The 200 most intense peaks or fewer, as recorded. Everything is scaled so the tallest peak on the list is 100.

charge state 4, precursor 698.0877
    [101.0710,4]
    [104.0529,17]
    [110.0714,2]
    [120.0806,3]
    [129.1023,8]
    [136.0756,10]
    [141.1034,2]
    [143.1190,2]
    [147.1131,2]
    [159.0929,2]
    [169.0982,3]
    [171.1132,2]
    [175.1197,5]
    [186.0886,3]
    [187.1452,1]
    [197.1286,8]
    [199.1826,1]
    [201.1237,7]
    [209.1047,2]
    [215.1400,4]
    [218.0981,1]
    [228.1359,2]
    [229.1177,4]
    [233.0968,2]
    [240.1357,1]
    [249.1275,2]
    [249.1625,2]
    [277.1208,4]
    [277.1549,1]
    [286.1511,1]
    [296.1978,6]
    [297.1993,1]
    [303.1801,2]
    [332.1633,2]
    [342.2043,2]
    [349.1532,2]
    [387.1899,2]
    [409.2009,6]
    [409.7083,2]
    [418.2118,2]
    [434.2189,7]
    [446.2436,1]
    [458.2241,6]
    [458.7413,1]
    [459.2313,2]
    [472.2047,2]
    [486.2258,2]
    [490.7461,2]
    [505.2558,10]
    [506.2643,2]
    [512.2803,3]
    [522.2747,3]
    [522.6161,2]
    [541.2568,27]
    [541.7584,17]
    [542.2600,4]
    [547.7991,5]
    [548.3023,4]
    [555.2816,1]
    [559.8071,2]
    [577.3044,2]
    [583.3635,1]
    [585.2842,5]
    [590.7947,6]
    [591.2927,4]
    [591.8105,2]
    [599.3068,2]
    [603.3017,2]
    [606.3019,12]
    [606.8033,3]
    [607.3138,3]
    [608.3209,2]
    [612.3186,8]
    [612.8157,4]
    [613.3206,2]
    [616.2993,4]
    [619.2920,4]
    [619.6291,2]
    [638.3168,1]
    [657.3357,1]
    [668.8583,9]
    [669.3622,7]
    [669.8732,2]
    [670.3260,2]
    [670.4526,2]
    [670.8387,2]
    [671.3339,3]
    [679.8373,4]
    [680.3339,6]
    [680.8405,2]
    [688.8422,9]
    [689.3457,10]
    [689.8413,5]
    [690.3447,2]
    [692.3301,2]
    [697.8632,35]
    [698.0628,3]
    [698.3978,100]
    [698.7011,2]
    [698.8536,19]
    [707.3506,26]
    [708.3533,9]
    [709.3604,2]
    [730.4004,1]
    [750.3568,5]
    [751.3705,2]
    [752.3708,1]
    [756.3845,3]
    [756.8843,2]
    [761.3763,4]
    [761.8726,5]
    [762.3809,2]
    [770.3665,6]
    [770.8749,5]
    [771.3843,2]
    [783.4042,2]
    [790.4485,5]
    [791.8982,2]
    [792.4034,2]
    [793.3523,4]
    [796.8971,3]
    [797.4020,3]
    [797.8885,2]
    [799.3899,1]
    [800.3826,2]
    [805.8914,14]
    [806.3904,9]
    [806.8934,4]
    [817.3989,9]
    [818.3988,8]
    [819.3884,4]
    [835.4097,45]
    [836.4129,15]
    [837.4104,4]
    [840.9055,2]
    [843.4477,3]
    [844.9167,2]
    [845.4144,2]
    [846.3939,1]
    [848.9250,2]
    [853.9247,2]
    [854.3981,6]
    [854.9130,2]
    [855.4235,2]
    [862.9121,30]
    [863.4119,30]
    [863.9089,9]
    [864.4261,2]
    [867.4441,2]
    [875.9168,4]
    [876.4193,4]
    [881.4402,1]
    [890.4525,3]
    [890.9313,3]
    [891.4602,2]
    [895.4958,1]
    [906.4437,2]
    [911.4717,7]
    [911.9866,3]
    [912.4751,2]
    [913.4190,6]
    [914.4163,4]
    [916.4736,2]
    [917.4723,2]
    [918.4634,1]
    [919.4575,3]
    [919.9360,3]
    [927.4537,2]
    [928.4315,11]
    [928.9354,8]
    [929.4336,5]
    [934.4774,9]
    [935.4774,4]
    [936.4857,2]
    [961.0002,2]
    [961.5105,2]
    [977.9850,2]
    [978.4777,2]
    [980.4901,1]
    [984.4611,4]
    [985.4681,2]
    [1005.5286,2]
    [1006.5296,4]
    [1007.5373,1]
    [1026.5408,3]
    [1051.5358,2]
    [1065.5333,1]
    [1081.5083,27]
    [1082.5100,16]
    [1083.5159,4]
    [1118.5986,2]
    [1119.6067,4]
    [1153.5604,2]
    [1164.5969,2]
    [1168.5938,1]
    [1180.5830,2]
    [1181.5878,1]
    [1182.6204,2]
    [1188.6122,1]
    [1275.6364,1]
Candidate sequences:
1) KEEAPKLDNYSTYANMVQTTAMQR (0.99)
Elemental formula: C118H189N33O41S2 | Calculated monoisotopic mass: 2788.3160 Da | Precursor error: +2.0 ppm | Explained intensity: 43% | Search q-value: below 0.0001 | Source protein: Periplasmic chaperone PpiD (Celly_0796, F0RCF1) | Observed mass: 2788.322 Da
Ion assignments:
101.0710 → imm Q
104.0529 → imm M
136.0756 → imm Y
141.1034 → int. AP-CO
169.0982 → int. AP
175.1197 → y1
186.0886 → int. AN
201.1237 → int. LD-CO
228.1359 → int. VQ
229.1177 → int. LD
240.1357 → b2-H2O
286.1511 → y2-NH3
303.1801 → y2
349.1532 → int. YAN
387.1899 → b3
409.2009 → y7-H2O(2+)
418.2118 → y7(2+)
434.2189 → y3
458.2241 → b4
458.7413 → y8-H2O(2+)
459.2313 → b4+i
505.2558 → y4
555.2816 → b5
606.3019 → y5
619.2920 → b16(3+)
619.6291 → b16(3+)+i
638.3168 → b11(2+)
679.8373 → b12-H2O(2+)
680.3339 → b12-NH3(2+)
680.8405 → b12-NH3(2+)+i
688.8422 → b12(2+)
689.3457 → y6-H2O
690.3447 → y6-H2O+i
707.3506 → y6
708.3533 → y6+i
709.3604 → y6+2i
761.3763 → b13-H2O(2+)
761.8726 → b13-H2O(2+)+i
762.3809 → b13-H2O(2+)+2i
770.3665 → b13(2+)
770.8749 → b13(2+)+i
805.8914 → b14(2+)
806.3904 → b14(2+)+i
806.8934 → b14(2+)+2i
817.3989 → y7-H2O
818.3988 → y7-H2O+i
835.4097 → y7
836.4129 → y7+i
837.4104 → y7+2i
854.3981 → b15-NH3(2+)
862.9121 → b15(2+)
863.4119 → b15(2+)+i
863.9089 → b15(2+)+2i
911.4717 → b8
912.4751 → b8+i
916.4736 → y8-H2O
928.4315 → b16(2+)
928.9354 → b16(2+)+i
929.4336 → b16(2+)+2i
934.4774 → y8
935.4774 → y8+i
936.4857 → y8+2i
1065.5333 → y9
1275.6364 → b11

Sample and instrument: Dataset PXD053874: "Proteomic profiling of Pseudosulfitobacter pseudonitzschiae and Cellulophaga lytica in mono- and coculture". Organisms in this study: Cellulophaga lytica and Pseudosulfitobacter pseudonitzschiae. The sample was digested using trypsin. Spectra were recorded on Orbitrap Exploris 480 using HCD fragmentation.